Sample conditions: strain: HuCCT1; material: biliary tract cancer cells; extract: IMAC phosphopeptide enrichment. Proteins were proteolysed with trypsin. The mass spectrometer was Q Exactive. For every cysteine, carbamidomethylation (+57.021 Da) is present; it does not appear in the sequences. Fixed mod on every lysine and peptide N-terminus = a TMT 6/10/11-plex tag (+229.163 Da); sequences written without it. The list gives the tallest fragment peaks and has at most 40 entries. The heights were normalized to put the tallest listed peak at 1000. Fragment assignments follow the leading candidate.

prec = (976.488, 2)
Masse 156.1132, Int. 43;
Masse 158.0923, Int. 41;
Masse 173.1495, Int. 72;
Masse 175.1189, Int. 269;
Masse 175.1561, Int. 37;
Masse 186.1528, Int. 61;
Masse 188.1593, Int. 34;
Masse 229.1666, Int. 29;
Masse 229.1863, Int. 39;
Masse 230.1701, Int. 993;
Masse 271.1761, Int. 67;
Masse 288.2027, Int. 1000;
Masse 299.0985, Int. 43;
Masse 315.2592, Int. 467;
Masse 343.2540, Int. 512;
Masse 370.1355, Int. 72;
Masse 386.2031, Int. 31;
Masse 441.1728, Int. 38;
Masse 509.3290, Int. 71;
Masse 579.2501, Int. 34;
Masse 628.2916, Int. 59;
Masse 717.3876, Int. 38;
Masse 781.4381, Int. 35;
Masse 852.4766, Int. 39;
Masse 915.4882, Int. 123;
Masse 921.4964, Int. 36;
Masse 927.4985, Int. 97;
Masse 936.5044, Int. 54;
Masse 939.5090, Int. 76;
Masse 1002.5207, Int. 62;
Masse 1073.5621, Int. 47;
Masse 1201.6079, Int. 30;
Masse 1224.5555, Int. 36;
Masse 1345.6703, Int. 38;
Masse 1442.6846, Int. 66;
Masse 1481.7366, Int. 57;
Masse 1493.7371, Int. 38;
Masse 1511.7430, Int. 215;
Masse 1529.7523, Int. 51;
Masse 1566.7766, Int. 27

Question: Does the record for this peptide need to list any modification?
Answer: Yes, it is modified: phosphorylation on S3.

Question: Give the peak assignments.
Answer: 158.0923 = y1-NH3; 175.1189 = y1; 230.1701 = cleaved tag; 271.1761 = y2-NH3; 288.2027 = y2; 315.2592 = a1; 343.2540 = b1; 386.2031 = y3-NH3; 509.3290 = b3-H3PO4; 717.3876 = y7; 781.4381 = b7-H3PO4; 852.4766 = b8-H3PO4; 915.4882 = y9; 927.4985 = parent-H3PO4++; 939.5090 = b9-H3PO4; 1002.5207 = y10; 1073.5621 = y11; 1201.6079 = y13; 1345.6703 = y15; 1511.7430 = y17-H3PO4

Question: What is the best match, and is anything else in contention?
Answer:
#1 LPS[Phospho]GSGAASPTGSAVDIR (0.98)

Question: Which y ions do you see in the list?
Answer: y1, y2, y7, y9, y10, y11, y13 and y15.